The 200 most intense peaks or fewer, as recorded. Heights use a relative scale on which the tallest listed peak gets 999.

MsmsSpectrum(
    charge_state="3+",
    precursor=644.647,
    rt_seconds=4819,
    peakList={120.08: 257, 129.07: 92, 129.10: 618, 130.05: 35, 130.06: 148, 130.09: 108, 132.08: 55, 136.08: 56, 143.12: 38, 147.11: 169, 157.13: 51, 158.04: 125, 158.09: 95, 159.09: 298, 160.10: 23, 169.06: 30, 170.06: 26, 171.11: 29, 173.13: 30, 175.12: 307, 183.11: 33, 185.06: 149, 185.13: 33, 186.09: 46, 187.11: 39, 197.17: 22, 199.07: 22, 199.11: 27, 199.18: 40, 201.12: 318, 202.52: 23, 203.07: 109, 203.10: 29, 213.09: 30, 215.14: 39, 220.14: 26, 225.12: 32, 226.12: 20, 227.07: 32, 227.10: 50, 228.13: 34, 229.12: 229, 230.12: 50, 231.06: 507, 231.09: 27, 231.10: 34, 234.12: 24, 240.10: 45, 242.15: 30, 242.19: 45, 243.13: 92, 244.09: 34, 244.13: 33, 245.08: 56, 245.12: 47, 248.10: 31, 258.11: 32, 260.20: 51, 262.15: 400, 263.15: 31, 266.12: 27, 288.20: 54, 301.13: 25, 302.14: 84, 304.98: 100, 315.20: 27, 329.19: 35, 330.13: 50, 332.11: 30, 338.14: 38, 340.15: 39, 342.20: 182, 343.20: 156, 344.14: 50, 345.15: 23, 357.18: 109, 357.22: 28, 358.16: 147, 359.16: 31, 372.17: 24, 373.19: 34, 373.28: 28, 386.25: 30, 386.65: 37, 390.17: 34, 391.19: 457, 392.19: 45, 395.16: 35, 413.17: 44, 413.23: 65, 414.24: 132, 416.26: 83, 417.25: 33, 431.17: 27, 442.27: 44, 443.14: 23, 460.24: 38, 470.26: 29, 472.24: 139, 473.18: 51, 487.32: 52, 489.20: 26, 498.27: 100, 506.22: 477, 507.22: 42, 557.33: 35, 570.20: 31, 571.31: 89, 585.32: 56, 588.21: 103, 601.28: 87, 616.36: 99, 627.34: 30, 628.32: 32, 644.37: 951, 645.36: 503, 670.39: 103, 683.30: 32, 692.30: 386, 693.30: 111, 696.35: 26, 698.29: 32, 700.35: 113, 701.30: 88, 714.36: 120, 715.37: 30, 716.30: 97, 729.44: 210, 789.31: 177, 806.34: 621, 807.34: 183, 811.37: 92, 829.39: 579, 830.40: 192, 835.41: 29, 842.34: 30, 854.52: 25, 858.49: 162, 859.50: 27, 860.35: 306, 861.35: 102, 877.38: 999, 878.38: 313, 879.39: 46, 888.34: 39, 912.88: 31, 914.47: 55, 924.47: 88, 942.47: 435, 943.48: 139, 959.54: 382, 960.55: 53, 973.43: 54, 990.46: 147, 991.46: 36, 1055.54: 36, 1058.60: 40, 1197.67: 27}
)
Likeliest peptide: IKDDLEDLIANWDESR
How sure: secure
Mods: none
Calculated mass: 1930.9272 Da
Share of listed intensity explained: 55%
Bonds covered: 13 of 15
Protein match: Protein ECT2 (Ect2, Q07139)
Position in protein: 515-530
Observed mass: 1930.919 Da
What each peak is:
mz,ion
157.13,int IA-CO
158.09,y1-NH3
159.09,imm. W
160.10,imm. W iso1
175.12,y1
185.13,int IA
186.09,int AN
201.12,int DL-CO
203.07,int DD-CO
215.14,int LE-CO
225.12,int LE-H2O
227.07,int ED-H2O
229.12,int DL
230.12,int DL iso1
231.06,int DD
242.19,b2
243.13,int LE
244.13,int KD
245.08,int ED
245.12,y2-NH3
262.15,y2
301.13,int NW
332.11,int DES
338.14,y5-NH3²⁺
340.15,int DLE-H2O
342.20,int DLI
344.14,int DDL
345.15,int DDL iso1
358.16,int DLE
359.16,int KDD
391.19,y3
392.19,y3 iso1
395.16,y6-NH3²⁺
413.23,int DLIA
472.24,b4
473.18,int DDLE
489.20,y4-NH3
506.22,y4
507.22,y4 iso1
557.33,a5
585.32,b5
692.30,y5
693.30,y5 iso1
696.35,b6-H2O
714.36,b6
789.31,y6-NH3
806.34,y6
807.34,y6 iso1
811.37,b7-H2O
829.39,b7
860.35,y7-NH3
861.35,y7-NH3 iso1
877.38,y7
878.38,y7 iso1
914.47,a8
924.47,b8-H2O
942.47,b8
943.48,b8 iso1
973.43,y8-NH3
990.46,y8
991.46,y8 iso1

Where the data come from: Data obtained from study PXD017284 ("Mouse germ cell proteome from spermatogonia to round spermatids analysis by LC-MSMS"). Organism: Mus musculus. Conditions of this sample: material: male germ cells; fraction: fraction 1. The digestion used trypsin. Measured on Q Exactive HF (HCD).